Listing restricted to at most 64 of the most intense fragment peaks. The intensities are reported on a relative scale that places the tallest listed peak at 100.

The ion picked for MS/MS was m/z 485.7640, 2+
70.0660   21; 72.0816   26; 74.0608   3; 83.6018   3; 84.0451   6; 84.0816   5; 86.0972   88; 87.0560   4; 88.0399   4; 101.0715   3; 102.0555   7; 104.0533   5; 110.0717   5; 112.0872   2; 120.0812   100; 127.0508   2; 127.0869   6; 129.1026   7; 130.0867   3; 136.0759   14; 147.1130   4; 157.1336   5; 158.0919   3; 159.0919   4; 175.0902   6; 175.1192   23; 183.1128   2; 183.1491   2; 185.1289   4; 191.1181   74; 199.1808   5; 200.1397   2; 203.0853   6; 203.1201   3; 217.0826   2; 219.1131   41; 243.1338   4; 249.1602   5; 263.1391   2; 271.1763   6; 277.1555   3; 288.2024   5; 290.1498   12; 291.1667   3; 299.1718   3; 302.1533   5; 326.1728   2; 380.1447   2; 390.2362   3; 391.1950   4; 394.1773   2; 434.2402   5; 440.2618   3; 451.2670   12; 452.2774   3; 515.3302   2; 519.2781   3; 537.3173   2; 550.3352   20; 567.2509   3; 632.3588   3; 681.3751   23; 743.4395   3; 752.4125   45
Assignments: 175.1192 = y1 +R; 288.2024 = y2 +L; 451.2670 = y3 +Y; 550.3352 = y4 +V; 681.3751 = y5 +M; 752.4125 = y6 +A; 219.1131 = b2 +AF; 290.1498 = b3 +A; 158.0919 = y1-NH3; 271.1763 = y2-NH3; 434.2402 = y3-NH3; 191.1181 = a2; 175.0902 = int AM-CO; 203.0853 = int AM; 249.1602 = int YL-CO; 263.1391 = int VY; 277.1555 = int YL; 302.1533 = int AMV; 394.1773 = int MVY; 72.0816 = imm(V); 86.0972 = imm(L/I); 104.0533 = imm(M); 112.0872 = imm(R-NH3); 120.0812 = imm(F); 136.0759 = imm(Y)
Peptide: AFAMVYLR - 99%
Elemental formula: C46H71N11O10S | Monoisotopic mass: 969.5106 Da | Precursor mass error: +2.9 ppm | Cleavages seen: 6 of 7 | Peptide ends: one end was not made by the enzyme | Stretches of unproven order: A1-F2

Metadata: Proteins were subjected to digestion with trypsin. The fragmentation method was HCD.